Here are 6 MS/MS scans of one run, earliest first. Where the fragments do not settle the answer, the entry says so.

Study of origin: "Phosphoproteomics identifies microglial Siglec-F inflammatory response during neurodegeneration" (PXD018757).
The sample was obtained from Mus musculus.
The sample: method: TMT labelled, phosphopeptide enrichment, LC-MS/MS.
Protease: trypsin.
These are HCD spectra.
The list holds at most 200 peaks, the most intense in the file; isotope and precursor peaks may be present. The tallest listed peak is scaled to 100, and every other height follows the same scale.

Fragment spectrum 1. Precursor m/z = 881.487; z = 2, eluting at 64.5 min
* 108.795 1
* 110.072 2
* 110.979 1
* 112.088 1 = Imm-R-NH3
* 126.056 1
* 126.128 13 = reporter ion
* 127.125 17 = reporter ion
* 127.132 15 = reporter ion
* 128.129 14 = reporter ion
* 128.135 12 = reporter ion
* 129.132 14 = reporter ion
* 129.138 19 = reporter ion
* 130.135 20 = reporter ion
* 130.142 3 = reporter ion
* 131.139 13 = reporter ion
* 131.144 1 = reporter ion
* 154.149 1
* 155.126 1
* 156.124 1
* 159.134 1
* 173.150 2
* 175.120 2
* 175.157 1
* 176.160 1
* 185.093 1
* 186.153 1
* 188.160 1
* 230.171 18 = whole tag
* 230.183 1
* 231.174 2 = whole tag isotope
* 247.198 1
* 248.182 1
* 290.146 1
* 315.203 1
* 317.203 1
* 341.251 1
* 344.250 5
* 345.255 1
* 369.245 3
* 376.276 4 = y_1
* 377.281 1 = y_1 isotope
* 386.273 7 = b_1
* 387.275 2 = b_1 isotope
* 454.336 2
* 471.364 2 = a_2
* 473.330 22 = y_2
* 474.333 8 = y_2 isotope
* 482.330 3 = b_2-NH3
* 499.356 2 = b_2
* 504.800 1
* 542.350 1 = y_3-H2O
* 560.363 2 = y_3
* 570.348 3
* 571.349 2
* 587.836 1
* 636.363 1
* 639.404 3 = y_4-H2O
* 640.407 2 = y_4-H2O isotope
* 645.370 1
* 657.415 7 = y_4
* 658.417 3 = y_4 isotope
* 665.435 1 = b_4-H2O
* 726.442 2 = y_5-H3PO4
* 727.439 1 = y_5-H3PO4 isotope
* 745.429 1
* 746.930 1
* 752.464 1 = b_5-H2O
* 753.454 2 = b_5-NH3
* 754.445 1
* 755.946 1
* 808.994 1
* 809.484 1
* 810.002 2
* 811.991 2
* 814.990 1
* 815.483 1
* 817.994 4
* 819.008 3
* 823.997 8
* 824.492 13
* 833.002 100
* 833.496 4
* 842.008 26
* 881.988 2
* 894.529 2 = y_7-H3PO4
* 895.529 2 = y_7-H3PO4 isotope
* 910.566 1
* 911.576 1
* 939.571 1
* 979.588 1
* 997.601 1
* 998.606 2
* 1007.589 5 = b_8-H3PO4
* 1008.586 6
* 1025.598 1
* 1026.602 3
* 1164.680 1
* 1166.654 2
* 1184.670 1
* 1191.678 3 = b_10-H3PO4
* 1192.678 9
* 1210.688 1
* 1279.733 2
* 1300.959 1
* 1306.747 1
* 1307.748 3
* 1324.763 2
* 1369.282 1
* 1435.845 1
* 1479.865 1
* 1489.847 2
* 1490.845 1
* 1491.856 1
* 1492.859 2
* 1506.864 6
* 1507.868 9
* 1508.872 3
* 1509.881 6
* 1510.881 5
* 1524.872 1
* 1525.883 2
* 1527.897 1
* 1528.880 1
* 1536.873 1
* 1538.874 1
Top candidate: (tmt)-RLPSSPAS(ph)PSPK(tmt)
Match confidence: highly likely
Calculated mass: 1760.9592 Da

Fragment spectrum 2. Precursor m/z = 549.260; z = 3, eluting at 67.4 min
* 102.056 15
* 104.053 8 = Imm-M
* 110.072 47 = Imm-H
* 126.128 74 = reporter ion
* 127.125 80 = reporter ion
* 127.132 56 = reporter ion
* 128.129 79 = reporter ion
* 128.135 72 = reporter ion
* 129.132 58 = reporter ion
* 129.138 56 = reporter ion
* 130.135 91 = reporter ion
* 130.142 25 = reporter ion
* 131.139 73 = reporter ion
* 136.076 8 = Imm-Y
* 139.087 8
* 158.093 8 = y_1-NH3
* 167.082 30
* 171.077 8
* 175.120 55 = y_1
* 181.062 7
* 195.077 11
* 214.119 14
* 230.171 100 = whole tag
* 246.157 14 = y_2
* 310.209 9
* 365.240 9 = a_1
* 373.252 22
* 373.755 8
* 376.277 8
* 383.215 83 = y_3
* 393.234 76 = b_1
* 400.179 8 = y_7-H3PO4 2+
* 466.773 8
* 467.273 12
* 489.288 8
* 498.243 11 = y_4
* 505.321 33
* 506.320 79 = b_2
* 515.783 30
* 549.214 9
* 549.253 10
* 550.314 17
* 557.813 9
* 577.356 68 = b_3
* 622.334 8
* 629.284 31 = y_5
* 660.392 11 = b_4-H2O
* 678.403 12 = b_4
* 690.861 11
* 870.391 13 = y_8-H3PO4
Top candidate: (tmt)-YLATAS(ph)TMDHAR
Match confidence: about even
Other contenders: (tmt)-YLATAST(ph)MDHAR, about even

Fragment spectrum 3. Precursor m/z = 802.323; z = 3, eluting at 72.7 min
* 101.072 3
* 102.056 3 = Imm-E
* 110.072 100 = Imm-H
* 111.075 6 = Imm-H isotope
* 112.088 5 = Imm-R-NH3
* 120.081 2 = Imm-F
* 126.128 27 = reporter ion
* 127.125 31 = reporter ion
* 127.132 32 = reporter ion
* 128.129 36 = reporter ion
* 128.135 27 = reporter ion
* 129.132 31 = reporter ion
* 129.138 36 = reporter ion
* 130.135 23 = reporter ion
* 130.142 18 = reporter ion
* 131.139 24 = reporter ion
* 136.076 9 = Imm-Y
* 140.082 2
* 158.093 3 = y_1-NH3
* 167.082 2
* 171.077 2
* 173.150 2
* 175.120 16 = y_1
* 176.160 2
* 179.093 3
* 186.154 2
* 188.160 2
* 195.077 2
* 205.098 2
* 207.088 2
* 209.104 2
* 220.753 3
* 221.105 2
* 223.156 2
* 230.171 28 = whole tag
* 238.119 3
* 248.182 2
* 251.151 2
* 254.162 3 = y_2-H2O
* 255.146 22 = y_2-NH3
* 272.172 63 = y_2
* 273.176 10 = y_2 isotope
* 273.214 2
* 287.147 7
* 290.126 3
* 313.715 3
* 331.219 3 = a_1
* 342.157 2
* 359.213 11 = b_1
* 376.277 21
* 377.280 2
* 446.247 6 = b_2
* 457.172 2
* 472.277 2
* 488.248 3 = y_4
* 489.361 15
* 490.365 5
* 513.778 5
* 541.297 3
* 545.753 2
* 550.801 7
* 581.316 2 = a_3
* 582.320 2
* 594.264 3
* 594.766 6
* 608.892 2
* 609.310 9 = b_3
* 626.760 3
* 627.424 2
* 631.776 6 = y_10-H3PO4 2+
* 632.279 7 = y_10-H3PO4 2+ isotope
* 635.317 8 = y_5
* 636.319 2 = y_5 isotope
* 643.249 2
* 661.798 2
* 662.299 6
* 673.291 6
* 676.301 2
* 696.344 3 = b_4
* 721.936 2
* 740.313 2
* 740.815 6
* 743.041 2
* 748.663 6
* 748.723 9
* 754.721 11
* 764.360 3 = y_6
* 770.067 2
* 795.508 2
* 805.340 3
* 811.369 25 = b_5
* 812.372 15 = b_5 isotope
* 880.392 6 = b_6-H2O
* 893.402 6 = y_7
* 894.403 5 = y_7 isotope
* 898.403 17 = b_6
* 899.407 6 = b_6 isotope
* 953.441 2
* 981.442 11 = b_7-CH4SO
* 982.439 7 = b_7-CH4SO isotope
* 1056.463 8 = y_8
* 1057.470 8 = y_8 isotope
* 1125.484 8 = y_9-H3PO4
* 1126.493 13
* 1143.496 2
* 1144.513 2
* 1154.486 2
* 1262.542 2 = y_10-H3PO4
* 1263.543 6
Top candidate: (tmt)-ESYSDSM(ox)HS(ph)YEEFSEPR
Match confidence: almost certain
Calculated mass: 2403.9405 Da

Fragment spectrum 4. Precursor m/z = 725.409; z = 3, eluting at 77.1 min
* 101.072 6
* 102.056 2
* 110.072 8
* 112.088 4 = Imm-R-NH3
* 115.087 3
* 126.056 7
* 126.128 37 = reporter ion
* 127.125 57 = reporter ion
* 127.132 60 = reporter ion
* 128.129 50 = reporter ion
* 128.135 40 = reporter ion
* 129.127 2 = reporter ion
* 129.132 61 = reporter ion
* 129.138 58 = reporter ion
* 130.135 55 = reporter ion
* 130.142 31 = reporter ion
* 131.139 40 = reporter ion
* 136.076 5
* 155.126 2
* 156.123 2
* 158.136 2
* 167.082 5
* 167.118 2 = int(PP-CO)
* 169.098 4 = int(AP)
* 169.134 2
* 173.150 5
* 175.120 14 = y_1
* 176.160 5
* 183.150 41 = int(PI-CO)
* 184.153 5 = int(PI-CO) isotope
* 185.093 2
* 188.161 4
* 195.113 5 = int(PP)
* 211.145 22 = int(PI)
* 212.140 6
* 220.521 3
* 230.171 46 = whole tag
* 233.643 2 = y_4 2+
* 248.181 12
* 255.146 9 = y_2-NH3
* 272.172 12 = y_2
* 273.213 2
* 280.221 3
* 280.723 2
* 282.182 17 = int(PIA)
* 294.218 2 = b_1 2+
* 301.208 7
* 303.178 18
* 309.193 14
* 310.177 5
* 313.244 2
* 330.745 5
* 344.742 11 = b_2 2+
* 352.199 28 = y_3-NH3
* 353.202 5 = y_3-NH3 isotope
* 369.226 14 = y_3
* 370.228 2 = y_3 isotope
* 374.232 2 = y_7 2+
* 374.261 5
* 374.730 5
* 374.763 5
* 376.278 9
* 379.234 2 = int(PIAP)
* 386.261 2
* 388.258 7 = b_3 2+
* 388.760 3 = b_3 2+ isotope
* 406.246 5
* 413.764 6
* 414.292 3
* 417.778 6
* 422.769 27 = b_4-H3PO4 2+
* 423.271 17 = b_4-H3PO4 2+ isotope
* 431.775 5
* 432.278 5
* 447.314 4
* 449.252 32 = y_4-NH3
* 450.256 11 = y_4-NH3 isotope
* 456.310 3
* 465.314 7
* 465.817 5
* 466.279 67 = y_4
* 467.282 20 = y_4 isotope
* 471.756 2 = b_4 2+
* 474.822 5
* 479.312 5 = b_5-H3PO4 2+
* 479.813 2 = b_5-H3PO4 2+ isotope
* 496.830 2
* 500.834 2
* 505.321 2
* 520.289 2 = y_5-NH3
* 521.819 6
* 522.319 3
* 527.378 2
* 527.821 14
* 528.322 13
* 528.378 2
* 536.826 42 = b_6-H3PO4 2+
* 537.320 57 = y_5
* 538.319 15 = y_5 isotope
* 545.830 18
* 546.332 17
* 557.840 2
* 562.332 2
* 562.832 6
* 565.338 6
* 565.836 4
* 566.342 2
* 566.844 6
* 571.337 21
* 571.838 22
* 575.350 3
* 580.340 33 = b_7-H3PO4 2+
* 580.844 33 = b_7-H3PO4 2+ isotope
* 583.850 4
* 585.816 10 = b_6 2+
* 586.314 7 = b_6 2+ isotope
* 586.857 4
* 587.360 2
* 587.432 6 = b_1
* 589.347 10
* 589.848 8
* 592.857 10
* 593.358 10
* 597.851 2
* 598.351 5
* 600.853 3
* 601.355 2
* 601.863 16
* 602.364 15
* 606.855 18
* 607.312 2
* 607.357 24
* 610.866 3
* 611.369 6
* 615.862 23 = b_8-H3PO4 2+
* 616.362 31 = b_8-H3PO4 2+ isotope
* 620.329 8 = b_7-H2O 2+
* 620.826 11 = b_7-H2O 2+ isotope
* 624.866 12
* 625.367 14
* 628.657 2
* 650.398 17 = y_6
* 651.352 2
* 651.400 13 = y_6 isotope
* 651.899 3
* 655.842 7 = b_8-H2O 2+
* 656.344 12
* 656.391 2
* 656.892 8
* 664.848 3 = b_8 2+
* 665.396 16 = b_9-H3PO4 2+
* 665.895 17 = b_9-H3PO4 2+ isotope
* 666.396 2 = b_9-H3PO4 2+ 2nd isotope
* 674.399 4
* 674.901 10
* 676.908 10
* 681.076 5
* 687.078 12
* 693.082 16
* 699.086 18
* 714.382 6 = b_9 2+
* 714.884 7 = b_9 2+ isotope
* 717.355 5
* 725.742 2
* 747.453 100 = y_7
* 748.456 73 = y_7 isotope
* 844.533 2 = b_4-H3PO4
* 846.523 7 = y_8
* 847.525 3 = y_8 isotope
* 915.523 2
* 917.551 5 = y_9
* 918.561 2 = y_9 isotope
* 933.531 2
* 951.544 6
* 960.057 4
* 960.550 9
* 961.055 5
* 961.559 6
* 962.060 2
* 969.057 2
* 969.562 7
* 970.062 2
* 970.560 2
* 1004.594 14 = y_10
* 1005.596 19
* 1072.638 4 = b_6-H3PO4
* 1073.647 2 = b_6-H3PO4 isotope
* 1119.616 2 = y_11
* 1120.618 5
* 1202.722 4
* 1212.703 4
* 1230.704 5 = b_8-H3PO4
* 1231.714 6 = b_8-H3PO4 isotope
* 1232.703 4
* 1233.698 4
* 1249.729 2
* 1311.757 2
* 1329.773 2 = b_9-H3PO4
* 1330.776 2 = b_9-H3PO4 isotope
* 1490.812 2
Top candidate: (tmt)-K(tmt)TSS(ph)LDSAVPIAPPPR
Match confidence: highly likely
Other contenders: (tmt)-K(tmt)TS(ph)SLDSAVPIAPPPR, less likely
Calculated mass: 2173.1914 Da

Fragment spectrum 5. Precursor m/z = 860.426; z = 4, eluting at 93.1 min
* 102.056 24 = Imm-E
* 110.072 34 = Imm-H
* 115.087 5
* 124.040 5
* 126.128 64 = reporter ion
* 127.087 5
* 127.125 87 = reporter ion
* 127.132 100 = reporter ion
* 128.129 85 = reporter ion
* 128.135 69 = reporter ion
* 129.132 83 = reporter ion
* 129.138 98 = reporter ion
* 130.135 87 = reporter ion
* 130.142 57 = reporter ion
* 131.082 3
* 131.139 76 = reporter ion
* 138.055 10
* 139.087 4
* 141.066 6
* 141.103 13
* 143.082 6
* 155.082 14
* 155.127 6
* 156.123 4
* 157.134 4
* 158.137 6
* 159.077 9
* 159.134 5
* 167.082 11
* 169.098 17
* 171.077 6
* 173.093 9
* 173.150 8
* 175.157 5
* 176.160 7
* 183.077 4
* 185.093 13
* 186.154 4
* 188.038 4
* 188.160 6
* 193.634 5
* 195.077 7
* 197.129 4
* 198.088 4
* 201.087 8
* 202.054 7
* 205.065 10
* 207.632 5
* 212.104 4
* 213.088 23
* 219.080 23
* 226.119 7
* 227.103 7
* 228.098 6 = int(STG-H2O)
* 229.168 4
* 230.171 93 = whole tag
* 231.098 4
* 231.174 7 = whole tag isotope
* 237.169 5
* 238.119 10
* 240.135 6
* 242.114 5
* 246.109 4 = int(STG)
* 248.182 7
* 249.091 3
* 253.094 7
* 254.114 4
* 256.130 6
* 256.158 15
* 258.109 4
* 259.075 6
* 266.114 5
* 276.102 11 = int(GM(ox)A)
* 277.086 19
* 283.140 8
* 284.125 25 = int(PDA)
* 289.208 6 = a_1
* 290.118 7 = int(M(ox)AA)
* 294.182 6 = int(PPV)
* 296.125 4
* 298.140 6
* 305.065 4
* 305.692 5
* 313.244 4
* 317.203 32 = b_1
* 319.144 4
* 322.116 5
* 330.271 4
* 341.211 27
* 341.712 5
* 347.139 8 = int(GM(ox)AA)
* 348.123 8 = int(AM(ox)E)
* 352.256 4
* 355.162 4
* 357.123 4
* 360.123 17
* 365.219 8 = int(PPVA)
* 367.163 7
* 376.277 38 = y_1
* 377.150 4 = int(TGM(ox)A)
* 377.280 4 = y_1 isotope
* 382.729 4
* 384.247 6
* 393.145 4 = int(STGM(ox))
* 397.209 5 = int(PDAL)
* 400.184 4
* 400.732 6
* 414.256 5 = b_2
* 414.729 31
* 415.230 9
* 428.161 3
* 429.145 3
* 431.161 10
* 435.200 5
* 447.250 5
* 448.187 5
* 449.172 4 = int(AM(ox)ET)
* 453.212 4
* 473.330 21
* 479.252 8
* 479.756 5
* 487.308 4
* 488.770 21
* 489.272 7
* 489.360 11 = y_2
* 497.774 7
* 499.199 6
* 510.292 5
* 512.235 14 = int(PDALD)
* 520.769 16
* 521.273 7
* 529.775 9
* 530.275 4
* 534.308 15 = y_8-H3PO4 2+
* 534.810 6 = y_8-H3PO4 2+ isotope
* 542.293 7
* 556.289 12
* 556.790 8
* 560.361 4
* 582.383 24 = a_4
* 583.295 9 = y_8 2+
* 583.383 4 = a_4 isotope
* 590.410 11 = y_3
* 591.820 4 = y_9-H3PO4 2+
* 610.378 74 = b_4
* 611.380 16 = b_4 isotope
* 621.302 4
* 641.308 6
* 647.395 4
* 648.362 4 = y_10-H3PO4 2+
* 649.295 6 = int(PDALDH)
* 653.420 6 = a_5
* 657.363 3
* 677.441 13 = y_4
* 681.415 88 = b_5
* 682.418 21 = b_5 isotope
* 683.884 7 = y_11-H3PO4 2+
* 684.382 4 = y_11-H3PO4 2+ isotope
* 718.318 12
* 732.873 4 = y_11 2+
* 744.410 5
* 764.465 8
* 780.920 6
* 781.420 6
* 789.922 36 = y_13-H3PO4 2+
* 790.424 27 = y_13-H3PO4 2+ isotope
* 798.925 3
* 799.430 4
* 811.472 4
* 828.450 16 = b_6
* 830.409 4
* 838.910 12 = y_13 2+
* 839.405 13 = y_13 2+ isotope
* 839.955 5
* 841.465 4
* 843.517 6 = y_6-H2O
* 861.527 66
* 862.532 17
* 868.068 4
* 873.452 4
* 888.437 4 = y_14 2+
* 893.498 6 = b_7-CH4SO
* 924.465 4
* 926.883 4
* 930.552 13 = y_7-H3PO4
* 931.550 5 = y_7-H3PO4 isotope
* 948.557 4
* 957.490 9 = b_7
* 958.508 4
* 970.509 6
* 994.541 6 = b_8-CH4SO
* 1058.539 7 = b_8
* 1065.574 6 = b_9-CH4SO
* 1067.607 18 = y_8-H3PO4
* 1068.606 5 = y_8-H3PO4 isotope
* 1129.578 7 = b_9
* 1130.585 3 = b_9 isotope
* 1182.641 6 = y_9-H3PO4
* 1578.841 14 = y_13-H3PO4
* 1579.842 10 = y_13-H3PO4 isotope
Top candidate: (tmt)-SPPVAM(ox)ETASTGM(ox)AAVPDALDHS(ph)PSSTLK(tmt)
Match confidence: highly likely
Other contenders: (tmt)-SPPVAM(ox)ETASTGM(ox)AAVPDALDHSPS(ph)STLK(tmt), less likely
Calculated mass: 3437.6501 Da

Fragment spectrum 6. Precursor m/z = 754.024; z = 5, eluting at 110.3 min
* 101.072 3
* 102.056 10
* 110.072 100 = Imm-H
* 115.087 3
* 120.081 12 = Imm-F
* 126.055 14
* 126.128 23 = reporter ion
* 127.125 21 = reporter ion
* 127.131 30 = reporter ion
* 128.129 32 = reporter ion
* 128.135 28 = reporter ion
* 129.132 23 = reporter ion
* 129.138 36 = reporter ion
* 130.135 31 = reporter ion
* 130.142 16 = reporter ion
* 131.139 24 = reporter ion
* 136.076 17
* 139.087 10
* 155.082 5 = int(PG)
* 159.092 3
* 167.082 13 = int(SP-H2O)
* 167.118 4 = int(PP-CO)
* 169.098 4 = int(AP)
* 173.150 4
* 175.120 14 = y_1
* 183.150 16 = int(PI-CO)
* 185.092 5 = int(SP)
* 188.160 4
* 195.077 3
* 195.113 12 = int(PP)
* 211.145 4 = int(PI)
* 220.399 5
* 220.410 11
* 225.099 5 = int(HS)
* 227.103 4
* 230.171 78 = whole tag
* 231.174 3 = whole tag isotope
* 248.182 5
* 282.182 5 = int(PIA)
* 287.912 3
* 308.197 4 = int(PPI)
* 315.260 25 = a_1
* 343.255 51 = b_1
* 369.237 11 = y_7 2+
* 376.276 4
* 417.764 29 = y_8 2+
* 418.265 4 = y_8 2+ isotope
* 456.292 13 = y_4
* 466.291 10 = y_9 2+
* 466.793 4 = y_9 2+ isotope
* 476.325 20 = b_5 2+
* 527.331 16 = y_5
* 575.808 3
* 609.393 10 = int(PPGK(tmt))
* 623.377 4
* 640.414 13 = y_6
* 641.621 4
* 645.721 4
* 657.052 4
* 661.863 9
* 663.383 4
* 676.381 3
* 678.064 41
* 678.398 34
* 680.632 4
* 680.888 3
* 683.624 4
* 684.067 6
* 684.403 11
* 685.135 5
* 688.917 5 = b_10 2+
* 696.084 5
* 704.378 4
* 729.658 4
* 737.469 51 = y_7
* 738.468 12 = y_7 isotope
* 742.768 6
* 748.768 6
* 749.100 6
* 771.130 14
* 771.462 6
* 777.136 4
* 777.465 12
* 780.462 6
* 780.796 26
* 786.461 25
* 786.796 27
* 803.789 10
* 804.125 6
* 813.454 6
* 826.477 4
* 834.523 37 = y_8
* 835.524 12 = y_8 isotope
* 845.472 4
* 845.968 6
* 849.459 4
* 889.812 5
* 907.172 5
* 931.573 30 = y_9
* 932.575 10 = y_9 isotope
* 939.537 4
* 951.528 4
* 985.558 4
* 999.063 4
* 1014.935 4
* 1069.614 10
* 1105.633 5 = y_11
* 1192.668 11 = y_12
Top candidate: (tmt)-LPPGK(tmt)PGVGDVSRPFS(ph)PPIHSSSPPPIAPLAR
Match confidence: more likely than not
Other contenders: (tmt)-LPPGK(tmt)PGVGDVS(ph)RPFSPPIHSSSPPPIAPLAR, less likely